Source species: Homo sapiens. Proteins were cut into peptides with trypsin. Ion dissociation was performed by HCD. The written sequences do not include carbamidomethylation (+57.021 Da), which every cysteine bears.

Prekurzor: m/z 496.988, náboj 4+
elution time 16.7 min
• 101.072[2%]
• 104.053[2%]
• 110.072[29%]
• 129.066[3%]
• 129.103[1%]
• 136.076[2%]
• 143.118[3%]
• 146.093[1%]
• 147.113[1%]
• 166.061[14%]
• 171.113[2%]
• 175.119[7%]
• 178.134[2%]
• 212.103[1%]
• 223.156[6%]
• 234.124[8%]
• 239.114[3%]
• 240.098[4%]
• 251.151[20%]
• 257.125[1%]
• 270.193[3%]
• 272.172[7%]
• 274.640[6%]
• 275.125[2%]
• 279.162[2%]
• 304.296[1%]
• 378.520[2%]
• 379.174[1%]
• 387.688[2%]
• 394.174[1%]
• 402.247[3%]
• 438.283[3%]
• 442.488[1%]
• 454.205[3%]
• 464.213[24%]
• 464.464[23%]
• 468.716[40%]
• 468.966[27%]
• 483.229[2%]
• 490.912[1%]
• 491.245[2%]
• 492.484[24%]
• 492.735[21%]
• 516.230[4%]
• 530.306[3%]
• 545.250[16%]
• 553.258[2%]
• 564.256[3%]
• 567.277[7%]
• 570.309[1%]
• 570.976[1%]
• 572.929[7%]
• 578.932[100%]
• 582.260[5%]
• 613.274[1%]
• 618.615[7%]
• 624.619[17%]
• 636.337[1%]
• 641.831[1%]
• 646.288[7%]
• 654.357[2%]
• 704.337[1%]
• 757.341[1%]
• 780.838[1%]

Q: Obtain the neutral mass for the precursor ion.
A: Multiplying (m/z − 1.00728) by 4 gives a neutral mass of 1983.923 Da.

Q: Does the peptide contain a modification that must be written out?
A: No.

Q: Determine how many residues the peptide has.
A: 16 residues.

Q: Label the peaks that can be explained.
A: 175.119 [y1], 274.640 [y4²⁺], 387.688 [y6²⁺], 516.230 [y8²⁺], 646.288 [y10²⁺], 483.229 [y11³⁺], 545.250 [y13³⁺], 578.932 [y14³⁺], 624.619 [y15³⁺], 468.716 [y15⁴⁺], 251.151 [b2], 757.341 [y6-NH3], 379.174 [y6-NH3²⁺], 223.156 [a2], 492.484 [parent-H2O⁴⁺], 492.735 [parent-NH3⁴⁺], 239.114 [int(HT)], 110.072 [Imm-H], 136.076 [Imm-Y], 468.966 [y15⁴⁺ M+1]

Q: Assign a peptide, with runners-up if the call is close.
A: IHTGERPYPCPECGRR
Est. probability: 0.99